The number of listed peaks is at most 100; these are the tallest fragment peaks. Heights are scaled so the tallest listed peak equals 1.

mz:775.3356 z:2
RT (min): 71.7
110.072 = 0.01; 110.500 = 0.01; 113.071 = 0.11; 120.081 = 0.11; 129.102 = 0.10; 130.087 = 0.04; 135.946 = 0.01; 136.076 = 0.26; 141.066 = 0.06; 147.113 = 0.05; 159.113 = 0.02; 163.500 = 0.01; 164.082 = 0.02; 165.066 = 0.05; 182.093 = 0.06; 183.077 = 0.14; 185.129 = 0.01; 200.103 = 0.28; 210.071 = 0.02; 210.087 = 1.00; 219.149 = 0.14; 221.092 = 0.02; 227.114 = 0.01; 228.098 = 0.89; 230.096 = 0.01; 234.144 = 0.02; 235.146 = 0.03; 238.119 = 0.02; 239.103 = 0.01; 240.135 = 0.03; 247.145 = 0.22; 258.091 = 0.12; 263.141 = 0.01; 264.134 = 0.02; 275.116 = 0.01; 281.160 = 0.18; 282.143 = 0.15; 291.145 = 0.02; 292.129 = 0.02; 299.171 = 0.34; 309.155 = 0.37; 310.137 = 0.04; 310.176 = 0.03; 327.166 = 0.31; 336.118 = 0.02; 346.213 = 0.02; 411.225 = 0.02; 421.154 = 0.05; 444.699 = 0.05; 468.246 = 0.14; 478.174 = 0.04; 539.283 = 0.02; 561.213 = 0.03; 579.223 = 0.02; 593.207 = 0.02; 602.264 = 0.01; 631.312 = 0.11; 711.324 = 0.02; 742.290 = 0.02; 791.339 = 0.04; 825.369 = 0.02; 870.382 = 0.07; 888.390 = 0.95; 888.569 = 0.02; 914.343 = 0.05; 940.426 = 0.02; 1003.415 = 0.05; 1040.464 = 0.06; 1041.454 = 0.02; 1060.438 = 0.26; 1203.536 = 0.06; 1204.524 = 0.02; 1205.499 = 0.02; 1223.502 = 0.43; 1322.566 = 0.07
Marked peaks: 210.087 b2-H2O; 888.390 y7; 228.098 b2; 1223.502 y10; 309.155 b3-H2O; 299.171 a3; 327.166 b3; 200.103 a2; 1060.438 y9; 136.076 imm Y; 468.246 y4; 258.091 internal-PC[+57.0215]; 631.312 y5; 113.071 a1; 129.102 y1-H2O; 1322.566 y11; 870.382 y7-H2O; 141.066 b1; 444.699 y7++; 421.154 internal-PC[+57.0215]Y; 147.113 y1; 1003.415 y8; 130.087 y1-NH3; 791.339 y6; 478.174 internal-PC[+57.0215]YG; 310.137 b3-NH3; 310.176 y2; 235.146 internal-VY-CO; 579.223 internal-PC[+57.0215]YGT; 336.118 internal-YGD; 411.225 y3; 1205.499 y10-H2O; 221.092 internal-YG; 742.290 internal-PC[+57.0215]YGTY; 230.096 internal-PC[+57.0215]-CO; 263.141 internal-VY
Peptide: [+26.0157]-NSVYGDPC[+57.0215]YGTYK (prob. 0.90)
Mods: an acetaldehyde adduct on the N-terminus and carbamidomethylation on C8; Calculated monoisotopic mass: 1548.6555 Da; Precursor error: +0.7 ppm; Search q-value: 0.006; Precursor neutral mass: 1548.657 Da; Stretches of unproven order: none

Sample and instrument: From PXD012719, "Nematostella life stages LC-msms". Species sampled: Nematostella vectensis. The protease here was trypsin. Measured on Q Exactive (HCD).